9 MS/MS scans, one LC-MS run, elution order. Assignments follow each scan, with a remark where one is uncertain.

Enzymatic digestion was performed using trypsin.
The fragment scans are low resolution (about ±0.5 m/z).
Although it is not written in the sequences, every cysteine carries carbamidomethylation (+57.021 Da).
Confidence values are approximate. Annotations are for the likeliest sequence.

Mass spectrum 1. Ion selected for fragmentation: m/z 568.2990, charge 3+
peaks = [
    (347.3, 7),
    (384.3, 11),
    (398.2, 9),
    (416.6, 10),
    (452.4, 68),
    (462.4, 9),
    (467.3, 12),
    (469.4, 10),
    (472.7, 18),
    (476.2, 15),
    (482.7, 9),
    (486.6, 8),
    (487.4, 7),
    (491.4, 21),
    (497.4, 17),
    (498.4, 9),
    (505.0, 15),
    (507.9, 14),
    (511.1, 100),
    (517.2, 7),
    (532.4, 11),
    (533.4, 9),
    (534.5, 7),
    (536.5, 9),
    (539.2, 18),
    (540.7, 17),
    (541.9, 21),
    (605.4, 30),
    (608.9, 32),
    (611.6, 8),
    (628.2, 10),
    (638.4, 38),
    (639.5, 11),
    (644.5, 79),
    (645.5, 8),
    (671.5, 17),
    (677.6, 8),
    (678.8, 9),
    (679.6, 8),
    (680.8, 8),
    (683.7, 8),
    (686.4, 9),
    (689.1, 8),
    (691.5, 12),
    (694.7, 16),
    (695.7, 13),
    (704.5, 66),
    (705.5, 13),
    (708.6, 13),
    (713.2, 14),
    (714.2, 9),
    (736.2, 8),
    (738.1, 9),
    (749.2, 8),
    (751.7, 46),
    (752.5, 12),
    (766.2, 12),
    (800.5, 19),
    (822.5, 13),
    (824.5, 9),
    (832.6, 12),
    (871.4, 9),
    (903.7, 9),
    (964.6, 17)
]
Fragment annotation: no assignments
ID: unassigned

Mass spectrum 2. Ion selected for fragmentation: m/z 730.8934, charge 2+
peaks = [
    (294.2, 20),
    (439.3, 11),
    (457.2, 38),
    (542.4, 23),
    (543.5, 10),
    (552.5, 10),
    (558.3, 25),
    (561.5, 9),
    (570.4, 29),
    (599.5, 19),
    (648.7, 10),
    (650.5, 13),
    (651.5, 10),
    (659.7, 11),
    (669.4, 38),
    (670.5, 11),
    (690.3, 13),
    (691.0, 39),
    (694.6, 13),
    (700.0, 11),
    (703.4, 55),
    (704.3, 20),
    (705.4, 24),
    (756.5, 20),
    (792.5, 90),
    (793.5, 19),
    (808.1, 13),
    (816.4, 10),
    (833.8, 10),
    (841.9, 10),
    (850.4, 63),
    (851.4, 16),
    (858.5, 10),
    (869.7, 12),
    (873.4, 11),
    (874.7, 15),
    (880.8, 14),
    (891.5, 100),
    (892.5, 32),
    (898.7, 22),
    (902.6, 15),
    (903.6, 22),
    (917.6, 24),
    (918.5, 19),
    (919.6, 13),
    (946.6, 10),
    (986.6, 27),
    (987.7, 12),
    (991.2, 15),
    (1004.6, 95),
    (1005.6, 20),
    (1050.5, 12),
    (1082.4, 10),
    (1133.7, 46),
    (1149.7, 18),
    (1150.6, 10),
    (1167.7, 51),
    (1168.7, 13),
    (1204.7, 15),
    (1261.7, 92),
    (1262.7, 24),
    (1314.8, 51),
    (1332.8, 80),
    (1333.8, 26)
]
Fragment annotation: 294.2 (y(2)), 558.3 (y(4)), 705.4 (y(5)), 792.5 (y(6)), 891.5 (y(7)), 1004.6 (y(8)), 1133.7 (y(9)), 1204.7 (y(10)), 1261.7 (y(11)), 570.4 (b(6)), 669.4 (b(7)), 756.5 (b(8)), 903.6 (b(9)), 1167.7 (b(11)), 1314.8 (b(12)), 1149.7 (b(11)-H2O), 542.4 (a(6)), 439.3 (b(5)-H2O or y(3)-H2O), 457.2 (y(3) or b(5)), 986.6 (b(10)-H2O or y(8)-H2O), 670.5 (b(7) M+1), 793.5 (y(6) M+1), 892.5 (y(7) M+1), 1005.6 (y(8) M+1), 1150.6 (b(11)-H2O M+1), 1168.7 (b(11) M+1), 1262.7 (y(11) M+1)
ID: K(+14.02)GGAEIVSFTYFK (85%)

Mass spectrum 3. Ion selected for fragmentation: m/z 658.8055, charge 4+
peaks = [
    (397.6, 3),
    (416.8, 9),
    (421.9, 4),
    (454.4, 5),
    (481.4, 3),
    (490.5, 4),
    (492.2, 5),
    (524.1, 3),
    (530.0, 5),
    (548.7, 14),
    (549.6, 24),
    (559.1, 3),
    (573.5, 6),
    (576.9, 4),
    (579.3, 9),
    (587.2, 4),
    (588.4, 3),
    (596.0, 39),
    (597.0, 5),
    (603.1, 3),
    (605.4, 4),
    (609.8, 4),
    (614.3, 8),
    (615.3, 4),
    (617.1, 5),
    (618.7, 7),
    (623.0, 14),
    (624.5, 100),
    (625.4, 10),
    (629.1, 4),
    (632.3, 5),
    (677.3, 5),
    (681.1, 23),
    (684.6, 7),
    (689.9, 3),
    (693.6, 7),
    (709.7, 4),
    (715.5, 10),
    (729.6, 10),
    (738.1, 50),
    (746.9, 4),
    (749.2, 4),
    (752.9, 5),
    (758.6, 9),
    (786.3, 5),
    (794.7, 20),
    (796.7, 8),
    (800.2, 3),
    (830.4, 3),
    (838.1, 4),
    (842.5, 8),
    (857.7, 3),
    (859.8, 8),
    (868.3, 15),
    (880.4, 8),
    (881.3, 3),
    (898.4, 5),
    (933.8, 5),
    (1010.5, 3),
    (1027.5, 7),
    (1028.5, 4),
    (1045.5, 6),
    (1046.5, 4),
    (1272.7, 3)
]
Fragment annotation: 587.2 (y(5)), 842.5 (y(8)), 596.0 (y(11)²⁺), 624.5 (y(12)²⁺), 416.8 (y(12)³⁺), 681.1 (y(13)²⁺), 738.1 (y(14)²⁺), 794.7 (y(15)²⁺), 868.3 (y(16)²⁺), 579.3 (y(16)³⁺), 898.4 (b(8)), 1045.5 (b(9)), 880.4 (b(8)-H2O), 1046.5 (b(9) M+1)
ID: SGANED(+14.02)YM(+15.99)FLNLGPNHPSAHGAFR (50%); SGANE(+14.02)DYM(+15.99)FLNLGPNHPSAHGAFR (35%)
The doubt is over which residue is modified.

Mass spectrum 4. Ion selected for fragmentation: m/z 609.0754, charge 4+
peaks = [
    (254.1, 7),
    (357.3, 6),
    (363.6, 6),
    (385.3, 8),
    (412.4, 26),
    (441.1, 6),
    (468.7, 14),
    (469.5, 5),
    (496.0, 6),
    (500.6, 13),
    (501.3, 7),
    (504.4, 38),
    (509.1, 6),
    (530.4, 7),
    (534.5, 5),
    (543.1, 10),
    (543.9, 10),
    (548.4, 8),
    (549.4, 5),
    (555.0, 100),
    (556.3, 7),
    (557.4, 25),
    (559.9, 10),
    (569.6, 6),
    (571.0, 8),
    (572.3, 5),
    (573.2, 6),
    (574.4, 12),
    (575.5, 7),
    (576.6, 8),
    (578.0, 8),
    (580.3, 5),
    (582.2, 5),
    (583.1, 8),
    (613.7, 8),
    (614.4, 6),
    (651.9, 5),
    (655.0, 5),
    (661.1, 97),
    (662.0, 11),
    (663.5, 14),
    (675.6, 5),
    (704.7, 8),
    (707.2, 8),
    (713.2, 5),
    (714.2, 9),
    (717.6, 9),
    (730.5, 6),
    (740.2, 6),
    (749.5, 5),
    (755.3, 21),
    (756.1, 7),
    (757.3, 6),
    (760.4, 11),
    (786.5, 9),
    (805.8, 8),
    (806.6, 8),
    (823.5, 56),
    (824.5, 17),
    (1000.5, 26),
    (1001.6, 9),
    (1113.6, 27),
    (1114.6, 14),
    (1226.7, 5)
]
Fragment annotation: 823.5 (y(8)), 412.4 (y(8)²⁺), 468.7 (y(9)²⁺), 504.4 (y(10)²⁺), 555.0 (y(11)²⁺), 661.1 (y(13)²⁺), 717.6 (y(14)²⁺), 574.4 (y(17)³⁺), 755.3 (y(21)³⁺), 357.3 (b(6)²⁺), 1000.5 (b(9)), 1113.6 (b(10)), 557.4 (b(10)²⁺), 1226.7 (b(11)), 663.5 (b(12)²⁺), 714.2 (b(13)²⁺), 824.5 (y(8) M+1), 1001.6 (b(9) M+1), 1114.6 (b(10) M+1)
ID: AVYHVE(+14.02)DGDIIVTALPHQVSGAK (55%); AVYHVED(+14.02)GDIIVTALPHQVSGAK (15%); AVYHVEDGD(+14.02)IIVTALPHQVSGAK (15%)
The doubt is over which residue is modified.

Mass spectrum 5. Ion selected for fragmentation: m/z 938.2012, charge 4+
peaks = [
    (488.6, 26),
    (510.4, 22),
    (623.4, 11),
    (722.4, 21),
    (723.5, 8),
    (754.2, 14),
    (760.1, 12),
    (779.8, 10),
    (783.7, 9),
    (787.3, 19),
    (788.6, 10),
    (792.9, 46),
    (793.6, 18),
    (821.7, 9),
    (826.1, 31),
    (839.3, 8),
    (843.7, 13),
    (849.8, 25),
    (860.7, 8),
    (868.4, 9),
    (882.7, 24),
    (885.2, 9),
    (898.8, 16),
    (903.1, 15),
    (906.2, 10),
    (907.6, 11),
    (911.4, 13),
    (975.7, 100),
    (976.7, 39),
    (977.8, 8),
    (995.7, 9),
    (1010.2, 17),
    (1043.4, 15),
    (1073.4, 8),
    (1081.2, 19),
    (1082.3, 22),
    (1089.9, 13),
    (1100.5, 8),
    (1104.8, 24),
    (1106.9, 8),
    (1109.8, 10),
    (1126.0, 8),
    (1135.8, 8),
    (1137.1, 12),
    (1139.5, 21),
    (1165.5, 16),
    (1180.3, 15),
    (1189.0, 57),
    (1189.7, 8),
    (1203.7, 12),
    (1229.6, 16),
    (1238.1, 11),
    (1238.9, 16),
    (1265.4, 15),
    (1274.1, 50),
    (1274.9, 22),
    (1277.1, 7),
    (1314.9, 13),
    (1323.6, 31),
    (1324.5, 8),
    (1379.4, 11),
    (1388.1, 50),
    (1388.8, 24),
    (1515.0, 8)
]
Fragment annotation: 510.4 (y(4)), 623.4 (y(5)), 722.4 (y(6)), 821.7 (y(7)), 975.7 (y(9)), 488.6 (y(9)²⁺), 1203.7 (y(11)), 1139.5 (b(21)²⁺), 1189.0 (b(22)²⁺), 1238.9 (b(23)²⁺), 1274.1 (b(24)²⁺), 1323.6 (b(25)²⁺), 1388.1 (b(26)²⁺), 1515.0 (b(29)²⁺), 1073.4 (b(20)-H2O²⁺), 1180.3 (b(22)-H2O²⁺), 1265.4 (b(24)-H2O²⁺), 1314.9 (b(25)-H2O²⁺), 1379.4 (b(26)-H2O²⁺), 723.5 (y(6) M+1), 976.7 (y(9) M+1)
ID: VVETGGN(+0.98)SFAAEREQWDDGNNVVAVEPGVVIGYDR (30%); VVETGGNSFAAEREQWDDGN(+0.98)NVVAVEPGVVIGYDR (25%); VVETGGNSFAAEREQ(+0.98)WDDGNNVVAVEPGVVIGYDR (15%); VVETGGNSFAAEREQWDDGNN(+0.98)VVAVEPGVVIGYDR (10%)
The doubt is over which residue is modified.

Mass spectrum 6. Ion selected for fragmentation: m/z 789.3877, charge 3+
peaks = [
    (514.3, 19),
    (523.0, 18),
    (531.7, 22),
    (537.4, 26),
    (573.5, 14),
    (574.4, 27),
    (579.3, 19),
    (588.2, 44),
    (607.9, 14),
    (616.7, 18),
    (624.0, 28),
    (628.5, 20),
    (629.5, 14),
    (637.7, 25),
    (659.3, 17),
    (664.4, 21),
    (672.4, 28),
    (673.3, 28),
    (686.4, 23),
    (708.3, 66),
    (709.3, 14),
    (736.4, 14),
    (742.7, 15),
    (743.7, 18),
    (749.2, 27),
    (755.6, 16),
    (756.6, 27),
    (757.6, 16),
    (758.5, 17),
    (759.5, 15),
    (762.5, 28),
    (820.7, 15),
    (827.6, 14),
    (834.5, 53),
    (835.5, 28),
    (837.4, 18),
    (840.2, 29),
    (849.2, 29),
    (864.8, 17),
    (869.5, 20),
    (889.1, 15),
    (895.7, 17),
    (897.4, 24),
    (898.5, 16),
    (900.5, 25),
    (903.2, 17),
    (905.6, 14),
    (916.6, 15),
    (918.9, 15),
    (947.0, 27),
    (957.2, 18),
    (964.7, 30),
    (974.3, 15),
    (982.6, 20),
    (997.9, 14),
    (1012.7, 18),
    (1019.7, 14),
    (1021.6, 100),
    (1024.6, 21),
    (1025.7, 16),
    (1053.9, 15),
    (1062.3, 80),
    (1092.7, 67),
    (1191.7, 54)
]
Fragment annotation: 573.5 (y(5)), 686.4 (y(6)), 964.7 (y(8)), 1021.6 (y(9)), 1092.7 (y(10)), 1191.7 (y(11)), 749.2 (b(6)), 1062.3 (b(9)), 588.2 (b(10)²⁺), 897.4 (b(16)²⁺), 947.0 (b(17)²⁺)
ID: MCGRD(+14.02)DQQGIVAGDYIVDVLK (30%); MCGRDD(+14.02)QQGIVAGDYIVDVLK (30%); MCGR(+14.02)DDQQGIVAGDYIVDVLK (25%)
The doubt is over which residue is modified.

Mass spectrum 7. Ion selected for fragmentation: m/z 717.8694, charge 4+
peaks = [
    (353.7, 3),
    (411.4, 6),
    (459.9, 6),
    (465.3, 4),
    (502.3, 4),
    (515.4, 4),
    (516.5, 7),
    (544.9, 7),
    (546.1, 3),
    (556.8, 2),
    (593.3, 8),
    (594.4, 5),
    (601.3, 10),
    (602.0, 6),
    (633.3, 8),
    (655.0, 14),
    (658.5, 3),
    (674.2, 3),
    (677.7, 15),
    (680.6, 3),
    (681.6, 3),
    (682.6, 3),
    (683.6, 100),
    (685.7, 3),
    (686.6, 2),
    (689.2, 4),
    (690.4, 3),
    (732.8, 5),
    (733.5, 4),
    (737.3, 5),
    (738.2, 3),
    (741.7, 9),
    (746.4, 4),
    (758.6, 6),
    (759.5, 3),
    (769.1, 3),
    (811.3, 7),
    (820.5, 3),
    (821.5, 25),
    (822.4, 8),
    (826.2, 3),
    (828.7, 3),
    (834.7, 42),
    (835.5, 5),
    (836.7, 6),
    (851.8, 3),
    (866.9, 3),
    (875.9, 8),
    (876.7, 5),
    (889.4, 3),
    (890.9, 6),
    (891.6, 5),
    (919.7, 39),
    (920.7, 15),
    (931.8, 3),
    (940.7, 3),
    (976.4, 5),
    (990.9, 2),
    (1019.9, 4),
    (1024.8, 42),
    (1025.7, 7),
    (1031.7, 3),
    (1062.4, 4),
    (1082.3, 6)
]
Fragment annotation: 633.3 (y(5)), 746.4 (y(6)), 741.7 (y(13)²⁺), 834.7 (y(14)²⁺), 919.7 (y(16)²⁺), 1024.8 (y(18)²⁺), 683.6 (y(18)³⁺), 465.3 (b(5)), 593.3 (b(6)), 821.5 (b(8)), 1031.7 (b(10)), 601.3 (b(12)²⁺), 677.7 (y(12)²⁺ or y(18)-H2O³⁺), 822.4 (b(8) M+1)
ID: GHQAAQLDPLGLWQRPAPADLSINHY (99%)

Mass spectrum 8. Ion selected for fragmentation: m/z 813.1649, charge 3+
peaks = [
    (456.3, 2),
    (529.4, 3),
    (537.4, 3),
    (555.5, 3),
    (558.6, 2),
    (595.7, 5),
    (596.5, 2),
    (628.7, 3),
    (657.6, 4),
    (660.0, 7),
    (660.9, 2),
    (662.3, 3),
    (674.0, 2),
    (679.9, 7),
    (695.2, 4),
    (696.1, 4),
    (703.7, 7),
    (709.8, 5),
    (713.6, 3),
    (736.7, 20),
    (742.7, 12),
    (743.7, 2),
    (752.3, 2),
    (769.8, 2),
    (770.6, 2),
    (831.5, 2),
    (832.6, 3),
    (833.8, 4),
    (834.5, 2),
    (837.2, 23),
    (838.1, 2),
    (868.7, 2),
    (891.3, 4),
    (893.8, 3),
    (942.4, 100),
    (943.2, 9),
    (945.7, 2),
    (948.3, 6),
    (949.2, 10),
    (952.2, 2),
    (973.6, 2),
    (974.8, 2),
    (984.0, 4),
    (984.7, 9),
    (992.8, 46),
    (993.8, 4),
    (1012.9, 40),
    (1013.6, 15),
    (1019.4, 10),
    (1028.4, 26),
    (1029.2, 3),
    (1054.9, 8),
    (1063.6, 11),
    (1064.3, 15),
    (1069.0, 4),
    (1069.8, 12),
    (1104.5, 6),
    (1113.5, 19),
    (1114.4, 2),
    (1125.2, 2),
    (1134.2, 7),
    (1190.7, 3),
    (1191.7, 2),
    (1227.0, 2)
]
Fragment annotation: 529.4 (y(5)), 770.6 (y(7)), 1012.9 (y(9)), 893.8 (y(16)²⁺), 942.4 (y(17)²⁺), 992.8 (y(18)²⁺), 1028.4 (y(19)²⁺), 1063.6 (y(20)²⁺), 1113.5 (y(21)²⁺), 742.7 (y(21)³⁺), 555.5 (b(6)), 713.6 (b(14)²⁺), 834.5 (b(16)²⁺), 537.4 (b(6)-H2O), 1019.4 (y(19)-H2O²⁺ or y(19)-NH3²⁺), 1054.9 (y(20)-H2O²⁺ or y(20)-NH3²⁺)
ID: LVVAATPVPHAE(+14.02)ILELIKPTLAK (25%); LVVAATPVPHAEILE(+14.02)LIKPTLAK (5%)
The doubt is over which residue is modified.

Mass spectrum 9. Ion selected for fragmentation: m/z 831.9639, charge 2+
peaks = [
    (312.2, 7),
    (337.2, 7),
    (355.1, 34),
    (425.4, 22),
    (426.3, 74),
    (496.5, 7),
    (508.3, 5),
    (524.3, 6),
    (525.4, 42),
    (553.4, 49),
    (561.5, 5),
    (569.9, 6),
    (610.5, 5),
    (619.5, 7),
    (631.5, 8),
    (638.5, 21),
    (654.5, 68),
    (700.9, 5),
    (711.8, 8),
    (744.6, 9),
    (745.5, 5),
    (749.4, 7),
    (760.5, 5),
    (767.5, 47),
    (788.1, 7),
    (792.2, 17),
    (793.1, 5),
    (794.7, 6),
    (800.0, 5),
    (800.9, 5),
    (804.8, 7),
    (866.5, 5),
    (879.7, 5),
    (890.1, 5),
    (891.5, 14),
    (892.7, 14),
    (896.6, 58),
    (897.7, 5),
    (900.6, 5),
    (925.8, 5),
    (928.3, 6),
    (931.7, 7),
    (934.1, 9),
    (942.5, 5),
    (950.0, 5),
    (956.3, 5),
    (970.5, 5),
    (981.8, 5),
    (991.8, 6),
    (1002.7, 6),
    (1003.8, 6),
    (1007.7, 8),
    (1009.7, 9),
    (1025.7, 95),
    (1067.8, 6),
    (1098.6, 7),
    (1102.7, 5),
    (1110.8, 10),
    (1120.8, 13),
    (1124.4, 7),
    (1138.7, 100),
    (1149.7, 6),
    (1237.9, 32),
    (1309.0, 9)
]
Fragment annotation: 312.2 (y(2)), 425.4 (y(3)), 496.5 (y(4)), 553.4 (y(5)), 654.5 (y(6)), 767.5 (y(7)), 896.6 (y(8)), 1025.7 (y(9)), 1138.7 (y(10)), 569.9 (y(10)²⁺), 1237.9 (y(11)), 619.5 (y(11)²⁺), 1309.0 (y(12)), 355.1 (b(3)), 426.3 (b(4)), 525.4 (b(5)), 638.5 (b(6)), 1009.7 (b(9)), 1110.8 (b(10)), 1007.7 (y(9)-H2O), 1120.8 (y(10)-H2O), 337.2 (b(3)-H2O), 508.3 (b(5)-NH3), 1149.7 (b(11)-H2O), 610.5 (a(6)), 897.7 (y(8) M+1)
ID: (+27.99)-VLNAVLEEITGALHR (90%)